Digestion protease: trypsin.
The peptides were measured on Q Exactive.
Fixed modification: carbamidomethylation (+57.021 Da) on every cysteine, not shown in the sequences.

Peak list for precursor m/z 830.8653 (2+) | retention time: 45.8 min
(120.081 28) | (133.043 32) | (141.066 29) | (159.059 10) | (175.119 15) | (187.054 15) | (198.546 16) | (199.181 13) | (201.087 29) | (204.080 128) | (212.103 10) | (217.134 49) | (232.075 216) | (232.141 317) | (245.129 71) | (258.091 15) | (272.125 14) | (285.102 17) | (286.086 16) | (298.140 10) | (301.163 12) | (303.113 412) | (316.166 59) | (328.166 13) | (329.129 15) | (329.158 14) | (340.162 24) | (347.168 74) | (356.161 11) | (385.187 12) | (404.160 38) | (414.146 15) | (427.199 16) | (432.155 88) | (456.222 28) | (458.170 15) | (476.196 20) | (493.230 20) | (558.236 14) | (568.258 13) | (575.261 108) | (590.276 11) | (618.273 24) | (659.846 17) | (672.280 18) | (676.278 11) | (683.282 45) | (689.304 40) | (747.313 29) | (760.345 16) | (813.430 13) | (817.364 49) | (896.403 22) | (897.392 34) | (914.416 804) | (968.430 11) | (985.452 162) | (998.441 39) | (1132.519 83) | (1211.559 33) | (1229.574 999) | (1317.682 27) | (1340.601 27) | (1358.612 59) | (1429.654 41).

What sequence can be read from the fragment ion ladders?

Precursor: m/z 830.8653; charge: 2+; neutral mass: 1659.716 Da.

y ions: C-terminus first, starting mass water plus a proton (19.018):
y1 175.119: +156.101 = R
y2 232.141: +57.022 = G
y3 347.168: +115.027 = perhaps D
y5 575.261: +228.093 = a gap (could be D + L/I, or E + V, or M + P, or N + N, in either order)
y6 689.304: +114.043 = N
y7 760.345: +71.041 = A
y8 817.364: +57.019 = G
y9 914.416: +97.052 = P
y10 985.452: +71.036 = A
y11 1132.519: +147.067 = F
y12 1229.574: +97.055 = P
y13 1358.612: +129.038 = E
y14 1429.654: +71.042 = A
Last y ion to whole peptide (MH+): 231.07 = a gap (could be A + C(+57.02), in either order)

b series from the N-terminal end, starting value H+ (1.007):
b2 232.075: +231.068 = a gap (could be A + C(+57.02), in either order)
b3 303.113: +71.038 = A
b4 432.155: +129.042 = E
b6 676.278: +244.123 = a gap (could be F + P, or L/I + M, in either order)
b7 747.313: +71.035 = A

Result: <gap 231.068>AEPFAPGAN<gap 228.093><gap 115.027>GR, incomplete where a mass is shown.

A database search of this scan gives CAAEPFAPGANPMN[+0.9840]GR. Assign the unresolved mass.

231.068 Da is C[+57.0215]A, whose residues add up to 231.068.
228.093 Da is PM, whose residues add up to 228.093.
115.027 Da is N[+0.9840], whose residues add up to 115.027.
The whole peptide comes to 1659.713 Da, against 1659.716 measured.

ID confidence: 0.99
Annotation: 175.119 is y1 | 232.141 is y2 | 347.168 is y3 | 575.261 is y5 | 689.304 is y6 | 760.345 is y7 | 817.364 is y8 | 914.416 is y9 | 985.452 is y10 | 493.230 is y10++ | 1132.519 is y11 | 1229.574 is y12 | 1358.612 is y13 | 1429.654 is y14 | 232.075 is b2 | 303.113 is b3 | 432.155 is b4 | 676.278 is b6 | 747.313 is b7 | 329.158 is y3-H2O | 558.236 is y5-NH3 | 672.280 is y6-NH3 | 897.392 is y9-NH3 | 968.430 is y10-NH3 | 1340.601 is y13-H2O | 285.102 is b3-H2O | 414.146 is b4-H2O | 133.043 is a1 | 204.080 is a2 | 404.160 is a4 | 201.087 is int(AE) | 212.103 is int(NP) | 217.134 is int(PF-CO) | 245.129 is int(PF) | 272.125 is int(AAE) | 298.140 is int(AEP) | 316.166 is int(PFA) | 340.162 is int(PGAN) | 458.170 is int(NPMN[+0.9840]) | 568.258 is int(PGANPM) | 120.081 is imm F